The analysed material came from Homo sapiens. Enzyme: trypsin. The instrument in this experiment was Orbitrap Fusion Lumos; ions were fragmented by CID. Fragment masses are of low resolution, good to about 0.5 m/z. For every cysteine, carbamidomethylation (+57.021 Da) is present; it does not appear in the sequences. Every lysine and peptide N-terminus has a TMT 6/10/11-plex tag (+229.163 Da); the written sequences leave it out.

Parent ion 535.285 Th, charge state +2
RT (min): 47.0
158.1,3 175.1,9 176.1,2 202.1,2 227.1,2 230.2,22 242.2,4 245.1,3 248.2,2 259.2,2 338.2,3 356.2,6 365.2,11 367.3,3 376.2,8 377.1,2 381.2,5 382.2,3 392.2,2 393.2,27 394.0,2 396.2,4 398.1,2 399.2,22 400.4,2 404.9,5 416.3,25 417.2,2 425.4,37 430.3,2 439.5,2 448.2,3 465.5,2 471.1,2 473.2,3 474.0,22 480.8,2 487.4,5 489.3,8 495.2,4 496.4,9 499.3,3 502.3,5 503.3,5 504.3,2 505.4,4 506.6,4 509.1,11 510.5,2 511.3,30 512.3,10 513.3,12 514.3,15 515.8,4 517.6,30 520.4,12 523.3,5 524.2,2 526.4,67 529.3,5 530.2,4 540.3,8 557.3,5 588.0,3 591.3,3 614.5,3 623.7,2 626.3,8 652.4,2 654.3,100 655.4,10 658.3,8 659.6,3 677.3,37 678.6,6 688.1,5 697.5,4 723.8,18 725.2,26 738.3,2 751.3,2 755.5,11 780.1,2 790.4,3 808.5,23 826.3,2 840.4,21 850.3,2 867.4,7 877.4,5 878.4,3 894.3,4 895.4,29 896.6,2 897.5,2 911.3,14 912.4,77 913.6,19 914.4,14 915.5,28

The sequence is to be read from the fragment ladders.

Converting the precursor at m/z 535.285 (2+) to neutral mass gives 1068.555 Da.

y series, C-terminal residue first, counted from water plus a proton (19.018):
y1 175.1: +156.1 = R
y ion 416.3: +241.2 = a gap that could be L/I + Q
y ion 677.3: +261.0 = a gap that could be C(+57.02) + T, or F + N, or M(+15.99) + N
The whole peptide (MH+) lies 392.3 above the last y ion, matching Y with the terminal +229.16

The b series is read from the N-terminus and starts from a proton (1.007):
b1 393.2: +392.2 = Y with the terminal +229.16
b2 540.3: +147.1 = F
b3 654.3: +114.0 = N
b5 808.5: +154.2 = a gap that could be G + P
b6 895.4: +86.9 = S
Interval from the last b ion to the full peptide (MH+ less H2O): 156.2 = R

Putting the steps together: YFN[154.2 Da]SR. This is not a full sequence.

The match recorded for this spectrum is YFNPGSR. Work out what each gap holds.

154.2: PG, 154.074 by calculation
Its calculated mass is 1068.556 Da, and the precursor gives 1068.555.

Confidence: confident
Explained peaks: 158.1 [y1-NH3], 175.1 [y1], 245.1 [y2-NH3], 365.2 [a1], 393.2 [b1], 398.1 [y4-H2O], 399.2 [y4-NH3], 400.4 [y4-NH3 isotope], 416.3 [y4], 417.2 [y4 isotope], 526.4 [p-H2O²⁺], 540.3 [b2], 626.3 [a3], 654.3 [b3], 655.4 [b3 isotope], 677.3 [y6], 790.4 [b5-H2O], 808.5 [b5], 867.4 [a6], 877.4 [b6-H2O], 895.4 [b6], 896.6 [b6 isotope]